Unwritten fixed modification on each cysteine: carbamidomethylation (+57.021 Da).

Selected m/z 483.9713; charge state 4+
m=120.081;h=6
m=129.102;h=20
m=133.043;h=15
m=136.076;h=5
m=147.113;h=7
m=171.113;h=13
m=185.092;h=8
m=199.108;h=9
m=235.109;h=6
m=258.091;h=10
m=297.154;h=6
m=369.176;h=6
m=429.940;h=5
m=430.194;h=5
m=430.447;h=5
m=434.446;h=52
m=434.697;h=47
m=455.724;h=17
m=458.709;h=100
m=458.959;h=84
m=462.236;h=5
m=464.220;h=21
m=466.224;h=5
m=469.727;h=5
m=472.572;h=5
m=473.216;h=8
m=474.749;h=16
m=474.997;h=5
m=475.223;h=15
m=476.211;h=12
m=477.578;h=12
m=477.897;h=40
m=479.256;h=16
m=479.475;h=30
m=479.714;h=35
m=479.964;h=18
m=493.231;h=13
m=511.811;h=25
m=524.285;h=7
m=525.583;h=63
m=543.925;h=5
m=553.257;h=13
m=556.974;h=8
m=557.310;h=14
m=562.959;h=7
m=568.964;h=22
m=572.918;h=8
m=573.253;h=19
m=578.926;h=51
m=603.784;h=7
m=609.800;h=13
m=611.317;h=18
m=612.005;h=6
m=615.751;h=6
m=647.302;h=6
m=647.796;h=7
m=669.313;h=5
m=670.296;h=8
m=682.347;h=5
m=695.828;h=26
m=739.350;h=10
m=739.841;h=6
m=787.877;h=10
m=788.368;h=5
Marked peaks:
Imm-F 120.08
Imm-C(cam) 133.04
a2 171.11
b2 199.11
y8^3 369.18
y14^4 434.45
y14^4 isotope 434.70
y15^4 458.71
y15^4 isotope 458.96
y11^3 464.22
int STHF 473.22
prec-17^4 479.71
prec-17^4 isotope 479.96
y12^3 493.23
y13^3 525.58
y8^2 553.26
y14^3 578.93
y9^2 603.78
y10^2 647.30
y11^2 695.83
y12^2 739.35
y13^2 787.88
Best match: TPCPSPSTHFCRVCAR
Assignment confidence: 90%
Also possible: n/a
PTMs: only the fixed ones | Molecular formula: C79H125N27O24S3 | Monoisotopic mass: 1931.8553 Da | Intensity explained: 57% | Backbone bonds with an ion: 8 of 15 | Stretches of unproven order: H9-R16

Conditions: The sample: run type: standard. Fragmentation was carried out by HCD. Material: synthetic peptides.